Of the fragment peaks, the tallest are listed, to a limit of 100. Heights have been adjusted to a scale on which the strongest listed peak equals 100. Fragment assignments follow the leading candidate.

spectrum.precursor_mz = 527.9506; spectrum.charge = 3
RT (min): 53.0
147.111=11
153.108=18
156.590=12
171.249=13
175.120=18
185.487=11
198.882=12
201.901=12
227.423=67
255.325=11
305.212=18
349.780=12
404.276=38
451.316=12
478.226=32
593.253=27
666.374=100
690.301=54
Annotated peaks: 175.120: y1+; 478.226: y4+; 593.253: y5+; 690.301: y6+; 404.276: b1+; 666.374: b3+; 305.212: tag ion
Hits:
- (itraq8)-VFDILPDESSR (99%)
Elemental formula: C63[13C]7H112N17[15N]O23; Calculated mass: 1580.8353 Da; Mass error: -3.4 ppm; Bonds covered: 6 of 10; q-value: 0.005; Observed mass: 1580.830 Da; Residues whose order the peaks leave open: F2-D3, E8-S10

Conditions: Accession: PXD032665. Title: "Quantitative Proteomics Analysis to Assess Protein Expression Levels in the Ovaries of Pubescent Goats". Species of origin: Capra hircus. Sample details: strain: Anhui white goat; material: ovary; itraq mix: prepubertal and pubertal ovaries. Digestion of the proteins employed trypsin. The instrument used was Q Exactive HF.